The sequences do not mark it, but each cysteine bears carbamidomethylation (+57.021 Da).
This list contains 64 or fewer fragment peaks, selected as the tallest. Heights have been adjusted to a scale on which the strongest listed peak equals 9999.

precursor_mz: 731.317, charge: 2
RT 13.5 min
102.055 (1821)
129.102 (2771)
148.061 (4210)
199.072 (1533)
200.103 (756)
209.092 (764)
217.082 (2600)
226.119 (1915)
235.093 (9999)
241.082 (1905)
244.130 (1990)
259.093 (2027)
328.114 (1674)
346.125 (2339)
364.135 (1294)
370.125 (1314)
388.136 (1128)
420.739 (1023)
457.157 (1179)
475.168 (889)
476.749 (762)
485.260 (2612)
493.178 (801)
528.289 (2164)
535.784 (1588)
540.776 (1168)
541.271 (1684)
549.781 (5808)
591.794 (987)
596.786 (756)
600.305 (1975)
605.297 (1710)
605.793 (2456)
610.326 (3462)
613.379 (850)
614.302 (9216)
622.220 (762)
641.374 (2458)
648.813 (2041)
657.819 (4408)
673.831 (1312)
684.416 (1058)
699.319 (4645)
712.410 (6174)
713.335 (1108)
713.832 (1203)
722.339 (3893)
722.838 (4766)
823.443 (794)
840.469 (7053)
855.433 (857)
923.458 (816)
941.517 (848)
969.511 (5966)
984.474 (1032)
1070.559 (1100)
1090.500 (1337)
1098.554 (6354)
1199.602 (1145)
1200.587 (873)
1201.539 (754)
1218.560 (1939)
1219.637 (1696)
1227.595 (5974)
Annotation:
148.06  y1+
855.43  y7-CH4SO+
984.47  y8-CH4SO+
699.32  precursor-CH4SO++
102.06  imm(E)
Best hit: (ac)-ADQGEKENPM(ox)RE, probability 35%; alternatively TSKDKFFDEESE, probability 25%; alternatively ADQGEK(ac)ENPM(ox)RE, probability 10%; alternatively none of these, probability 30%
Precursor neutral mass: 1460.619 Da

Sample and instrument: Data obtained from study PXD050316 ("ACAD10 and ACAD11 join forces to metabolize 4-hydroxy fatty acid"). Species of origin: Homo sapiens. Experimental condition: material: cell lysate affinity pull-down; extract: anti-HA pull-down. Protease for the digest: Glu-C. Data were collected with HCD fragmentation on Orbitrap Fusion Lumos.